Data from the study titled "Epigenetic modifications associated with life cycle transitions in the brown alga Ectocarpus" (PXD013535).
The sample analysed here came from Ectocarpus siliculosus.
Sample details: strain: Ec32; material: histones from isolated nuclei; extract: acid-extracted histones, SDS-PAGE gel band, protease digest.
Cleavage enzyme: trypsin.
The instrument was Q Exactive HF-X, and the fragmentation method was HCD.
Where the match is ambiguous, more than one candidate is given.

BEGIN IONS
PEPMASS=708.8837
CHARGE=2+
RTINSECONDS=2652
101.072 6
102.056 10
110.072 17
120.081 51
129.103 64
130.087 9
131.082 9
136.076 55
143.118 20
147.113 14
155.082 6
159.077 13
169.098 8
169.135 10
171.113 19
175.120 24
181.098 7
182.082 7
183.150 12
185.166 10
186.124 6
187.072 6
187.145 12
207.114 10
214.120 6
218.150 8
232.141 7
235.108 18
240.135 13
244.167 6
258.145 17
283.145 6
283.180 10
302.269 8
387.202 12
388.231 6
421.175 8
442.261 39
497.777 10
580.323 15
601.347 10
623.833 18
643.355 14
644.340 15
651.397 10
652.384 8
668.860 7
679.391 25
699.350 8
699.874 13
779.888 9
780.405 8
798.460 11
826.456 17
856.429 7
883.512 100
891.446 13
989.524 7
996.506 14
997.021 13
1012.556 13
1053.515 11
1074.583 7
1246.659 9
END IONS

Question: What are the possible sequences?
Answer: GISFEPGKNVGVGR (prob. 0.99)

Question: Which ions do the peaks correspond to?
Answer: 175.120 is y1 +R, 232.141 is y2 +G, 388.231 is y4 +GV, 601.347 is y6 +NV, 883.512 is y9 +PGK, 442.261 is y9^2, 1012.556 is y10 +E, 580.323 is y11^2 +F, 1246.659 is y12 +S, 623.833 is y12^2, 171.113 is b2 +GI, 258.145 is b3 +S, 497.777 is y10-H2O^2, 240.135 is b3-H2O, 387.202 is b4-H2O, 143.118 is a2, 699.874 is p-H2O^2, 155.082 is PG internal, 186.124 is GK internal, 207.114 is SF-CO internal, 214.120 is NV internal, 235.108 is SF internal, 283.180 is PGK internal, 102.056 is imm E, 120.081 is imm F

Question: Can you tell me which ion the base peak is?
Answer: That's y9 at m/z 883.512, in other words the last 9 residues (PGKNVGVGR), charge 1+.

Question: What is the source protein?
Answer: Large ribosomal subunit protein bL27c (rpl27, D1J768), residues 42 to 55.

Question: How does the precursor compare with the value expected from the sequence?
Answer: Compared with the calculated m/z (708.8833), the error amounts to +0.5 ppm.

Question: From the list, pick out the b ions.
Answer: b2 and b3.